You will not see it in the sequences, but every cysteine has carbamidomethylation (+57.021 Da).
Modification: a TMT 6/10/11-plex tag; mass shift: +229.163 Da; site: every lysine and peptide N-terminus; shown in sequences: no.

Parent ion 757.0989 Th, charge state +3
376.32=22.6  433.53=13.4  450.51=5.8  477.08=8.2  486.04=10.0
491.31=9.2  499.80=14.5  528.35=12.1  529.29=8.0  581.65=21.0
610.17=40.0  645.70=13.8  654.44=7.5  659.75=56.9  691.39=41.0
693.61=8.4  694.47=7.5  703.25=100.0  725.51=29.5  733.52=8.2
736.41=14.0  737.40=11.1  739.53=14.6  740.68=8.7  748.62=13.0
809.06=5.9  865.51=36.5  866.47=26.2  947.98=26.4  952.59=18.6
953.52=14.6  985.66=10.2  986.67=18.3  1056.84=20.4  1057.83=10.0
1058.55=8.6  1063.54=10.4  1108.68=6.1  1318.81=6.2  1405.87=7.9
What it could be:
* NKPTVYGVSPNYDK: confident, 99%
Modified residues: only the fixed ones | Backbone bonds with an ion: 10 of 13 | Source protein: Tyrosine-protein kinase ABL1 (ABL1, P00519) | Observed mass: 2268.275 Da
Fragment assignments:
376.32: y(1)
491.31: y(2)
654.44: y(3)
865.51: y(5)
433.53: y(5)²⁺
952.59: y(6)
477.08: y(6)²⁺
1108.68: y(8)
736.41: y(11)²⁺
450.51: b(4)²⁺
499.80: b(5)²⁺
581.65: b(6)²⁺
610.17: b(7)²⁺
659.75: b(8)²⁺
703.25: b(9)²⁺
947.98: b(13)²⁺

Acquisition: Sample origin: Homo sapiens. The sample: run type: fraction series; strain: Jurkat; material: cells; health: T-cell acute lymphoblastic leukemia cell line; time: 4 hours; tmt channels: vehicle (DMSO) x3, ALV1 1 µM, ALV2 1 µM; fraction: 8. Digestion enzyme: trypsin. The measurements used Orbitrap Fusion Lumos as the mass spectrometer and CID for fragmentation. The fragment scans are low resolution (about ±0.5 m/z).